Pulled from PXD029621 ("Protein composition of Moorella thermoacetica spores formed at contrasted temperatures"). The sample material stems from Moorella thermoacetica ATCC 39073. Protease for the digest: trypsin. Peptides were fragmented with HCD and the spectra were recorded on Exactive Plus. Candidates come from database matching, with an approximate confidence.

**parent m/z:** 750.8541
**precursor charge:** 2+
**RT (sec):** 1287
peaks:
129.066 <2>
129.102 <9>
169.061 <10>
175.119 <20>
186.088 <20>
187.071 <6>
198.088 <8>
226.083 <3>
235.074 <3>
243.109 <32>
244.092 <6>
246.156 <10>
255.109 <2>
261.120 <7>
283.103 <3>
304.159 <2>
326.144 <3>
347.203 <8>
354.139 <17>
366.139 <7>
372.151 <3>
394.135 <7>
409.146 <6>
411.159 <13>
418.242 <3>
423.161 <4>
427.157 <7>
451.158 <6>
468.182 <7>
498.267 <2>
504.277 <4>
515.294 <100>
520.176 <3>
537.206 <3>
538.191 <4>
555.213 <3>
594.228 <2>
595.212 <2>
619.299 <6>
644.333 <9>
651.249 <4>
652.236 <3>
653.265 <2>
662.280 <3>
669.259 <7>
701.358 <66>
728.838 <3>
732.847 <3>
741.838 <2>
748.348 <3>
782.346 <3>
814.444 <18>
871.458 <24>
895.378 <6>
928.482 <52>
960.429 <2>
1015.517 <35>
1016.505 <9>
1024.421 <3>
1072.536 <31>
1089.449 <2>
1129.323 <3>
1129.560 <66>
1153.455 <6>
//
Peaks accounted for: 175.119 is y1; 246.156 is y2; 347.203 is y3; 418.242 is y4; 515.294 is y5; 644.333 is y6; 701.358 is y7; 814.444 is y8; 871.458 is y9; 928.482 is y10; 1015.517 is y11; 1072.536 is y12; 1129.560 is y13; 187.071 is b2; 244.092 is b3; 372.151 is b4; 498.267 is y5-17; 169.061 is b2-18; 226.083 is b3-18; 354.139 is b4-18; 411.159 is b5-18; 468.182 is b6-18; 555.213 is b7-18; 669.259 is b9-18; 782.346 is b10-18; 186.088 is int(GQ); 243.109 is int(GGQ)
Best hit: EGGQGGSGGLGEPATAR
Probability correct: 0.99
Calculated mass: 1499.6964 Da; Error: -1.9 ppm; Backbone bonds with an ion: 15 of 16